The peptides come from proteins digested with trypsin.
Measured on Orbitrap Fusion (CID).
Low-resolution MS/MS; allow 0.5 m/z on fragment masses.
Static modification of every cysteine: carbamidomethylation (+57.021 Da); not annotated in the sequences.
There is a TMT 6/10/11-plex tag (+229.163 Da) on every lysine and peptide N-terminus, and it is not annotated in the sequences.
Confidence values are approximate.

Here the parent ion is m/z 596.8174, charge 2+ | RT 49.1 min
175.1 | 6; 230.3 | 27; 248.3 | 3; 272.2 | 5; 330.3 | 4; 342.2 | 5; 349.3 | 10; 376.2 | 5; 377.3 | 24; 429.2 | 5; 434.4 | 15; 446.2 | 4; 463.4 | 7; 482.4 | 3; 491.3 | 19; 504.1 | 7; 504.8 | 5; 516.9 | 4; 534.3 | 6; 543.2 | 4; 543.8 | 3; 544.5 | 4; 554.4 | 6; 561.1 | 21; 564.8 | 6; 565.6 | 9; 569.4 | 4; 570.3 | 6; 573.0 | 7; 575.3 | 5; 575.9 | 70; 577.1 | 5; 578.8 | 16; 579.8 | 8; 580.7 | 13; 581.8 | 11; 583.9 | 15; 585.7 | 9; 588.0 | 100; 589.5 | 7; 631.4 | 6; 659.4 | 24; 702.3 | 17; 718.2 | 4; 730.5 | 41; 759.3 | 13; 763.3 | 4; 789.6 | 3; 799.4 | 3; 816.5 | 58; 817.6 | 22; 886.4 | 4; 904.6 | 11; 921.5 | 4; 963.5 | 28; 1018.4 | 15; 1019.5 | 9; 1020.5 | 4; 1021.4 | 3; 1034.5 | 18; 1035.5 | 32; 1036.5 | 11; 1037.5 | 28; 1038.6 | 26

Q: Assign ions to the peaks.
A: 175.1 = y1, 376.2 = y3, 534.3 = y5, 702.3 = y7, 759.3 = y8, 816.5 = y9, 377.3 = b1, 434.4 = b2, 491.3 = b3, 659.4 = b5, 730.5 = b6, 904.6 = b8, 1018.4 = b9, 272.2 = y2-NH3, 446.2 = y4-NH3, 570.3 = b4-H2O, 886.4 = b8-H2O, 349.3 = a1, 631.4 = a5, 588.0 = p-H2O++, 817.6 = y9 iso1, 1019.5 = b9 iso1

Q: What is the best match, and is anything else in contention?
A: {"FGGPAASSNR": 0.99}

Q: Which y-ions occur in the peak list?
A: y1, y3, y5, y7, y8 and y9.

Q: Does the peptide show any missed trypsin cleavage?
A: It has none.

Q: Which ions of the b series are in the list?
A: b1, b2, b3, b5, b6, b8 and b9.

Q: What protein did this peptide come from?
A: Uncharacterized protein (PAPYR_11288, A0ABQ8U444), residues 140 to 149; it is shared, with other genes numbering 6.